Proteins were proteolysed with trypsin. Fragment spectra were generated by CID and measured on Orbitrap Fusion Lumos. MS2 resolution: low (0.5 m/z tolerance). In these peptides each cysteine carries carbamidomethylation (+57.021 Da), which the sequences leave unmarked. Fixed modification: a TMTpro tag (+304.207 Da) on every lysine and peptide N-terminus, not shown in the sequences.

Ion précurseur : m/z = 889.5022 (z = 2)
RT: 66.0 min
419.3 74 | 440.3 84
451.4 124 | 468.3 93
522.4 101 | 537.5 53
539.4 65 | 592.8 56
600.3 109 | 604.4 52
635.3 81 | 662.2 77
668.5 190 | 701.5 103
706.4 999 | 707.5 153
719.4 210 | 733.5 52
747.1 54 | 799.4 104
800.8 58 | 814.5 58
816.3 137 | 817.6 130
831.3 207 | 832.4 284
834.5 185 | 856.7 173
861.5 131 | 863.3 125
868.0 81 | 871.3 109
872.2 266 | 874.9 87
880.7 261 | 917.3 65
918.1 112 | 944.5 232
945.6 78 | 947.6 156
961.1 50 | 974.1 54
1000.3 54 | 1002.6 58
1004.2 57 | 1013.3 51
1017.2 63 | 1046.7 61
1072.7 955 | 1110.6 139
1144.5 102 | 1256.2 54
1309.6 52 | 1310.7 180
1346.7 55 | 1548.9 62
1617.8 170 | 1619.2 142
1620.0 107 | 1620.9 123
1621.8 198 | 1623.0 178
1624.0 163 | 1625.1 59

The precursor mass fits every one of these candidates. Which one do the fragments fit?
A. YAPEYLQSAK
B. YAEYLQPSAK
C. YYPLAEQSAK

It's B: YAEYLQPSAK.

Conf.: 0.99
Peak annotations: 451.4 = y1, 522.4 = y2, 706.4 = y4, 834.5 = y5, 947.6 = y6, 1110.6 = y7, 1310.7 = y9, 468.3 = b1, 539.4 = b2, 831.3 = b4, 944.5 = b5, 1072.7 = b6, 814.5 = b4-17, 1309.6 = b9-18, 440.3 = a1, 880.7 = prec-18^2, 707.5 = y4 M+1, 945.6 = b5 M+1